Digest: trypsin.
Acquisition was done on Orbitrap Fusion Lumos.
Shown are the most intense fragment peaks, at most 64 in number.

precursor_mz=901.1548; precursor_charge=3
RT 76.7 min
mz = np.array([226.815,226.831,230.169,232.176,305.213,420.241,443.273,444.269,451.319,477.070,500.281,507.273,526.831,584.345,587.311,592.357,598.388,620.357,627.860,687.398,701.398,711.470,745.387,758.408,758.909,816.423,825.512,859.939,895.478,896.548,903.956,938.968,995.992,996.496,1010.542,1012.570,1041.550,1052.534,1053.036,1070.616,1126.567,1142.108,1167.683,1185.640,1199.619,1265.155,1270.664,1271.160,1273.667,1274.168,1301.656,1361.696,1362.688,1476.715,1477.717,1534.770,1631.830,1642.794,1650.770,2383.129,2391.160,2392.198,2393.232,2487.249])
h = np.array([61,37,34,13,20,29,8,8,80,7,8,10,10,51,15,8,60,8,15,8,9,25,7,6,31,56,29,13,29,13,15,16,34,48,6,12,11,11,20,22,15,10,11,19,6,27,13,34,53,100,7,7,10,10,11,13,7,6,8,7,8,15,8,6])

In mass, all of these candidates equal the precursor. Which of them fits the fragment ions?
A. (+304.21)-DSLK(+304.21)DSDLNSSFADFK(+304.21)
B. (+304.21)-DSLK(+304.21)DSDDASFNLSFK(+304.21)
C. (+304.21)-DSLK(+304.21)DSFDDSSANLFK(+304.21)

C: (+304.21)-DSLK(+304.21)DSFDDSSANLFK(+304.21). For the b and y ions, the match counts are 12 for A, 12 for B and 24 for C.

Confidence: secure, 99%
Annotation:
- 451.319: y(1)
- 598.388: y(2)
- 711.470: y(3)
- 825.512: y(4)
- 896.548: y(5)
- 1070.616: y(7)
- 1185.640: y(8)
- 1534.770: y(11)
- 1041.550: y(13)^2
- 420.241: b(1)
- 507.273: b(2)
- 620.357: b(3)
- 526.831: b(4)^2
- 1167.683: b(5)
- 584.345: b(5)^2
- 627.860: b(6)^2
- 701.398: b(7)^2
- 758.909: b(8)^2
- 1631.830: b(9)
- 816.423: b(9)^2
- 859.939: b(10)^2
- 938.968: b(12)^2
- 995.992: b(13)^2
- 1052.534: b(14)^2
- 592.357: a(3)
- 895.478: parent-NH3^3
- 305.213: tag ion
- 996.496: b(13)^2 M+1
- 1053.036: b(14)^2 M+1